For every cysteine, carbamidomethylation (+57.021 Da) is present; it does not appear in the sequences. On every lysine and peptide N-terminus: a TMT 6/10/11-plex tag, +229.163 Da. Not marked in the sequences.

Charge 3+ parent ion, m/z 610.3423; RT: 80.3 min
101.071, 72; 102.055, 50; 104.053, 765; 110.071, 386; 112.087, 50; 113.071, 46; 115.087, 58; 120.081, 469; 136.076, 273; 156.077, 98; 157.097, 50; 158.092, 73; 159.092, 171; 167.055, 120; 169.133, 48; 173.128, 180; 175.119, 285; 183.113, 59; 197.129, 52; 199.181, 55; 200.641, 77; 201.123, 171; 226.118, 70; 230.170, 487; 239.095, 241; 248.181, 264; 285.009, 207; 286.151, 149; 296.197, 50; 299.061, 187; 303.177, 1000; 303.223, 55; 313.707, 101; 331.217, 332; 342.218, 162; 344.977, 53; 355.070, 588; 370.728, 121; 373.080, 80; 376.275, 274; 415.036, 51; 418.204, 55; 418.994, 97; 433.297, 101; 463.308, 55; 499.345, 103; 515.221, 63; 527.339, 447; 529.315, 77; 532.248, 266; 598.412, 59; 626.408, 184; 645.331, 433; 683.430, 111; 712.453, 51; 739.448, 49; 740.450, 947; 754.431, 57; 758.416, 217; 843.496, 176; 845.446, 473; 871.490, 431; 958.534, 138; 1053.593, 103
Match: TPVVGGMLSLINDQR
Probability: 0.99
Chemical formula: C76[13C]4H138N21[15N]O24S | Theoretical neutral mass: 1828.0080 Da | Precursor error: -1.6 ppm | Intensity explained: 64% | Bond coverage: 13 of 14 | Protein match: Tripeptidyl-peptidase 1 (TPP1, A0A669D741) | Residues: 478-492
Peaks accounted for:
m/z 101.071: imm Q
m/z 104.053: imm M
m/z 112.087: imm R-NH3
m/z 157.097: int(VG)
m/z 158.092: y1-NH3
m/z 169.133: int(PV-CO)
m/z 173.128: int(LS-CO)
m/z 175.119: y1
m/z 183.113: int(LS-H2O)
m/z 197.129: int(PV)
m/z 201.123: int(LS)
m/z 230.170: cleaved tag
m/z 286.151: y2-NH3
m/z 296.197: int(PVV)
m/z 303.177: y2
m/z 303.223: a1
m/z 331.217: b1
m/z 418.204: y3
m/z 499.345: a3
m/z 515.221: y4-NH3
m/z 527.339: b3
m/z 532.248: y4
m/z 598.412: a4
m/z 626.408: b4
m/z 645.331: y5
m/z 683.430: b5
m/z 712.453: a6
m/z 740.450: b6
m/z 758.416: y6
m/z 843.496: a7
m/z 845.446: y7
m/z 871.490: b7
m/z 958.534: y8
m/z 1053.593: b9-H2O

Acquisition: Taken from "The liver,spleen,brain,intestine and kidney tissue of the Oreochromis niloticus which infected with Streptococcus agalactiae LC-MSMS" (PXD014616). Sampled organism(s): Oreochromis niloticus niloticus. Nile tilapia were infected with a virulent Streptococcus agalactiae strain (HN016) or its attenuated passage-derived strain (YM001), alongside uninfected controls, to study how the pathogen causes acute meningitis. Host tissues were analysed by TMT-labelled quantitative proteomics with high-pH peptide fractionation. Conditions of this sample: fraction: 10. Cleavage enzyme: trypsin. Measured on Q Exactive (HCD).